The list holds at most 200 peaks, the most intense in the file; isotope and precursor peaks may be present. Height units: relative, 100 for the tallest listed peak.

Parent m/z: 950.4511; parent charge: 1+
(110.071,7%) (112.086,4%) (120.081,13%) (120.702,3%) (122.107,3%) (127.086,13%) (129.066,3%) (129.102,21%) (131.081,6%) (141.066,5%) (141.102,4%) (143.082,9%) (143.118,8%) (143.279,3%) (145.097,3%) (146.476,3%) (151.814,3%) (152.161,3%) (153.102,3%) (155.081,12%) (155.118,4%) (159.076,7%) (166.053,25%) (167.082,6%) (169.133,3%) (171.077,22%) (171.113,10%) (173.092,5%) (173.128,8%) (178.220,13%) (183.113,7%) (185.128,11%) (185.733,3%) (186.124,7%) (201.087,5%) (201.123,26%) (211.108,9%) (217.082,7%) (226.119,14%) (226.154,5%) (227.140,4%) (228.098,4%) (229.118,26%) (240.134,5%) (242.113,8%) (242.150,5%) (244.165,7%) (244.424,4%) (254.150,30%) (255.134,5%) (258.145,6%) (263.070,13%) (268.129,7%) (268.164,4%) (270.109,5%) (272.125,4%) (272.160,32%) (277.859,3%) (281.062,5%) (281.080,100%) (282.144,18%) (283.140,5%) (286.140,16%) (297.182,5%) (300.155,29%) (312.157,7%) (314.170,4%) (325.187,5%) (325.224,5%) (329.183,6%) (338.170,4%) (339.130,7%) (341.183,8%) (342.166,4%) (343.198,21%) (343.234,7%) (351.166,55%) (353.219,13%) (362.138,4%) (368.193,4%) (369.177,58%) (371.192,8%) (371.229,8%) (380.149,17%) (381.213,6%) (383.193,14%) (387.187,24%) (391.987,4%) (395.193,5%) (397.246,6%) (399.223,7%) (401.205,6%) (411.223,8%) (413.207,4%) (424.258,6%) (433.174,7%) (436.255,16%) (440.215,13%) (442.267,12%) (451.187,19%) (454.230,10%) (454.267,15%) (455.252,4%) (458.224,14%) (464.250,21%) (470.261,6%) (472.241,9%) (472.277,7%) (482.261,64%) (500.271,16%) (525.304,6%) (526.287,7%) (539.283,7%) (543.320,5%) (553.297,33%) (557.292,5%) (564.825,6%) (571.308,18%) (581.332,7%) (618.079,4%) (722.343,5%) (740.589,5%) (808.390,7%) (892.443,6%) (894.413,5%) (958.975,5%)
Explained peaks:
166.053	y1 +M(+15.99)
281.080	y2 +D
380.149	y3 +V
451.187	y4 +A
722.343	y7 +ASI
229.118	b2 +EV
300.155	b3 +A
387.187	b4 +S
500.271	b5 +I
571.308	b6 +A
217.082	y2-CH4SO
263.070	y2-H2O
362.138	y3-H2O
433.174	y4-H2O
369.177	b4-H2O
482.261	b5-H2O
553.297	b6-H2O
201.123	a2
272.160	a3
472.277	a5
240.134	VAS-H2O internal
258.145	VAS internal
286.140	AVD internal
343.198	ASIA internal
371.229	VASI internal
399.223	IAVD internal
Plausible peptides:
1. EVASIAVDM(+15.99) (prob. 0.99)
Mods: oxidation on M9; Molecular formula: C39H67N9O16S; Share of listed intensity explained: 43%; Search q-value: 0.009; Protein's organism: Homo sapiens; Residues whose order the peaks leave open: E1-V2

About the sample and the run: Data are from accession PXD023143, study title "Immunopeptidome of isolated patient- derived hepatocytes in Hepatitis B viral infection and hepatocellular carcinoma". This one is from Homo sapiens. The sample: extract: HLA-I bound peptides (immunoprecipitation). The peptides were analyzed without enzymatic digestion. Precursors were fragmented using HCD; instrument: Orbitrap Fusion Lumos.